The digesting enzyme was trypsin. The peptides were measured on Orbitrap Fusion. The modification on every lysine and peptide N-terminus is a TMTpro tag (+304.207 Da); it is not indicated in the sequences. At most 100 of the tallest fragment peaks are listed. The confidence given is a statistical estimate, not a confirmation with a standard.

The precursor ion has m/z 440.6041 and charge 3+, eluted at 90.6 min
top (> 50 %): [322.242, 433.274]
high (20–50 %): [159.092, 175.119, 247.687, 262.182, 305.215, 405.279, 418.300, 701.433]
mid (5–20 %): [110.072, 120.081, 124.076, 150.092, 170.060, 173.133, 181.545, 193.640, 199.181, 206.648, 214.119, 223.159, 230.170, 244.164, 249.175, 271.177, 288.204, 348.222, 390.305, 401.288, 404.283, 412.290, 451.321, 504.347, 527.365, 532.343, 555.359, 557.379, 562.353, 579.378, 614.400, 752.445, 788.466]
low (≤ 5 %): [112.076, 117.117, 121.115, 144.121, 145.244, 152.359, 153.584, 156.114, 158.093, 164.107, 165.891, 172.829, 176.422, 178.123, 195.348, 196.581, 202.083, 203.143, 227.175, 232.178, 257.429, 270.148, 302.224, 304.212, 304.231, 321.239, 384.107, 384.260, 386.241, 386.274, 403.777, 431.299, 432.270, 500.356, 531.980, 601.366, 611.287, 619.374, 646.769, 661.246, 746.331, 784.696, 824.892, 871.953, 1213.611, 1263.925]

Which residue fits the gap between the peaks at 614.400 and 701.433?
The spacing comes out at 87.033. That corresponds to serine (S), residue mass 87.032.

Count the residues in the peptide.
It has 10 residues.

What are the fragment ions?
175.119 [y1 +R] | 288.204 [y2 +L] | 401.288 [y3 +L] | 500.356 [y4 +V] | 557.379 [y5 +G] | 614.400 [y6 +G] | 701.433 [y7 +S] | 788.466 [y8 +S] | 433.274 [b1 +Q] | 532.343 [b2 +V] | 619.374 [b3 +S] | 158.093 [y1-NH3] | 271.177 [y2-NH3] | 384.260 [y3-NH3] | 601.366 [b3-H2O] | 405.279 [a1] | 504.347 [a2] | 202.083 [internal SGG] | 214.119 [internal GGV] | 305.215 [cleaved tag]

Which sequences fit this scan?
QVSSGGVLLR
Conf.: 99%

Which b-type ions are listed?
b1, b2 and b3.